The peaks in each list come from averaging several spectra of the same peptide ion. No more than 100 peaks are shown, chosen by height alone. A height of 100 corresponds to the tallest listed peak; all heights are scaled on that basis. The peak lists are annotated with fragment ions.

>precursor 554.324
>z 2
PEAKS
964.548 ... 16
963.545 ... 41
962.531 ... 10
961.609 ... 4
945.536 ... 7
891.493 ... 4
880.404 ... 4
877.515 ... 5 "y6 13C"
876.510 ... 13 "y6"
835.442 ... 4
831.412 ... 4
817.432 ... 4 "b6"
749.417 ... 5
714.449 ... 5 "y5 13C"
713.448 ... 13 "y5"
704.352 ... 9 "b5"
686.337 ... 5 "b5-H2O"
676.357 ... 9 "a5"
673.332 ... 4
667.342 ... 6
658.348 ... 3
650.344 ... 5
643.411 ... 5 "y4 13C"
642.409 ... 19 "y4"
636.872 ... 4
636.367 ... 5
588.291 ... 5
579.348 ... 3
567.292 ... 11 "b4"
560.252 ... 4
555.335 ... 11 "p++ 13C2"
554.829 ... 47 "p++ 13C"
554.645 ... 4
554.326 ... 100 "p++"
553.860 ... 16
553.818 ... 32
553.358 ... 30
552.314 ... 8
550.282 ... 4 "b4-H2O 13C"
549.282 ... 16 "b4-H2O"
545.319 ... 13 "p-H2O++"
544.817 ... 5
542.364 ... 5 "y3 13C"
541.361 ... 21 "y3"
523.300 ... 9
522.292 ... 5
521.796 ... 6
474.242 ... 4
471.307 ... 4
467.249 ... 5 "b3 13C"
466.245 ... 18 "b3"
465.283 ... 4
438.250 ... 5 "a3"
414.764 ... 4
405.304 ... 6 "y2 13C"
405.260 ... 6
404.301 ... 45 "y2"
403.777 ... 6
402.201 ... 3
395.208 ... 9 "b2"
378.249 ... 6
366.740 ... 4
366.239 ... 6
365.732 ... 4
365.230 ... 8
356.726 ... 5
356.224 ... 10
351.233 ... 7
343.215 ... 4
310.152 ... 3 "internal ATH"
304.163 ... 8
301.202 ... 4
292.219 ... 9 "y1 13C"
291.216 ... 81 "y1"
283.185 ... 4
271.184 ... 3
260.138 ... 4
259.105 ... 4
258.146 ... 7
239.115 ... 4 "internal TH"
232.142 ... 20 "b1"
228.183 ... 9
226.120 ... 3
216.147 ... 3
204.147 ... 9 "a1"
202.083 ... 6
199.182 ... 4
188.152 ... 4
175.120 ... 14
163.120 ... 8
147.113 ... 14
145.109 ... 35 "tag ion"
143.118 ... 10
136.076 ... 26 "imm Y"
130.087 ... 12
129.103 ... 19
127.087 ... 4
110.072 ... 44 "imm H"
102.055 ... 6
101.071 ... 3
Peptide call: [+144.1021]-SYATHLK[+144.1021], near certain, 99%
PTMs: an iTRAQ 4-plex tag on the N-terminus and an iTRAQ 4-plex tag on K7
Chemical formula: C45[13C]6H82N12[15N]2O13
Calculated mass: 1106.6328 Da
Share of listed intensity explained: 56%
Backbone bonds with an ion: 6 of 6

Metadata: Species: Plasmodium falciparum. Precursors were fragmented using HCD.